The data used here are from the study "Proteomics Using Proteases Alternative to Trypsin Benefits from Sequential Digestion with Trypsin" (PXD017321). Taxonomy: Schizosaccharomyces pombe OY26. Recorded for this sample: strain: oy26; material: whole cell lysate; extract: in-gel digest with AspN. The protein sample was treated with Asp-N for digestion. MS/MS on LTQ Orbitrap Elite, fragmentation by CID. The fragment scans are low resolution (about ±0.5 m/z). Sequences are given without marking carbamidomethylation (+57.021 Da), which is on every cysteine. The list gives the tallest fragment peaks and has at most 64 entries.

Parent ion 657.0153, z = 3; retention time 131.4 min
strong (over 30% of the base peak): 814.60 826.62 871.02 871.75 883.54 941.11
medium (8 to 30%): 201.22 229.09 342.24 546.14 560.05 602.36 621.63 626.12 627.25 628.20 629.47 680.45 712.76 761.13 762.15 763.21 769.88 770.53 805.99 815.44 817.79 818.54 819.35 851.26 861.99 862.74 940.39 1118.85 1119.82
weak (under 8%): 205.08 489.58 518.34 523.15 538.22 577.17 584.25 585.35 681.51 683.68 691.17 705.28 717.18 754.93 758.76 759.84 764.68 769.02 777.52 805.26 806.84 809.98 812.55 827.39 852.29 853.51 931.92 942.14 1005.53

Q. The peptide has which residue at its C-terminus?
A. Alanine, i.e. A.

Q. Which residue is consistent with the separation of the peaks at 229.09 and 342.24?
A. Difference 113.15, in line with leucine or isoleucine (L/I) (residue mass 113.08).

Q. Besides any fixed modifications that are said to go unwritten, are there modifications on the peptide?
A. No reportable modification.

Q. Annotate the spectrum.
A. {"y2 +DA": 205.08, "y5 +QDE": 577.17, "y6 +N": 691.17, "y7 +C": 851.26, "y14^2": 814.60, "y15^2 +L": 871.02, "b2 +DI": 229.09, "b3 +L": 342.24, "b5 +PV": 538.22, "b7 +LL": 764.68, "b9 +KL": 1005.53, "b10 +L": 1118.85, "b10^2": 560.05, "b13^2 +CNQ": 761.13, "b14^2 +D": 818.54, "b16^2 +ED": 940.39, "y15-H2O^2": 861.99, "a2": 201.22, "y7+i": 852.29, "b10+i": 1119.82}

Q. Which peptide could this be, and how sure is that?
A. DILPVLLKLLCNQDEDA - very high

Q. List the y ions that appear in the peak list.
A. y2, y5, y6, y7, y14 and y15.

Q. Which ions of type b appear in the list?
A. b2, b3, b5, b7, b9, b10, b13, b14 and b16.

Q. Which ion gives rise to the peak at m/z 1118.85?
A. Ion: b10. m/z: 1118.85. Corresponds to the first 10 residues (DILPVLLKLL), charge 1+.